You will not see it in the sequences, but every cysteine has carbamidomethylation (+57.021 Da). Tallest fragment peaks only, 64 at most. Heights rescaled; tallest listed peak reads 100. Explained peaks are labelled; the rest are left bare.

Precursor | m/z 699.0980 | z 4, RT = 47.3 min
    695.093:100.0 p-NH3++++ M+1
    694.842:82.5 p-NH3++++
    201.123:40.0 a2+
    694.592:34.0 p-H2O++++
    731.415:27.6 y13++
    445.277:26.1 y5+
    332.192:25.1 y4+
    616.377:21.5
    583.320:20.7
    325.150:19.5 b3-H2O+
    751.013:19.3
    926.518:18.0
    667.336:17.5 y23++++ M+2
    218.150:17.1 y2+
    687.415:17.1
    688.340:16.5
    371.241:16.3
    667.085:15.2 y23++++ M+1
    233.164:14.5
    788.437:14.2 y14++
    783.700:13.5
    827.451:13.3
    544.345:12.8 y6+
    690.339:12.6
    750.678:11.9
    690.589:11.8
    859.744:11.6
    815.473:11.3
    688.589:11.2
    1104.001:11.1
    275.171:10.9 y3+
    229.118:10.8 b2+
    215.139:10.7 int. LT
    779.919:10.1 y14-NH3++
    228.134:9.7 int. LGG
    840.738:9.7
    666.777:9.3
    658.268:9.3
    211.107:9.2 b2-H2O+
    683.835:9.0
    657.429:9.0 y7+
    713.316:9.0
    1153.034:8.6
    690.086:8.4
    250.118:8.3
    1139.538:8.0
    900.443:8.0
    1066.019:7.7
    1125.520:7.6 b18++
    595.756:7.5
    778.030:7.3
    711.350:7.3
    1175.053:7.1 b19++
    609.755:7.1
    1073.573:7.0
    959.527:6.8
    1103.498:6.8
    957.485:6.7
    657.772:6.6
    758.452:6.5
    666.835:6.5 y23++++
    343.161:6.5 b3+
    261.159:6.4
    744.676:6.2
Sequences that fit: {"EVNYLSMLTENPQRPYYLVLGGAK plus a potassium ion in place of a proton (+37.956 Da), site not determined": "possible, 40%"}
Precursor neutral mass: 2792.363 Da

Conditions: Experimental condition: organism: SEM1b microbial consortium (Ruminiclostridium thermocellum, Coprothermobacter proteolyticus, Methanothermobacter thermautotrophicus and others); material: cells from culture; medium: spruce cellulose medium; time: 13 h. Digestion of the proteins employed trypsin. Instrument used: Q Exactive. Fragmentation used: HCD.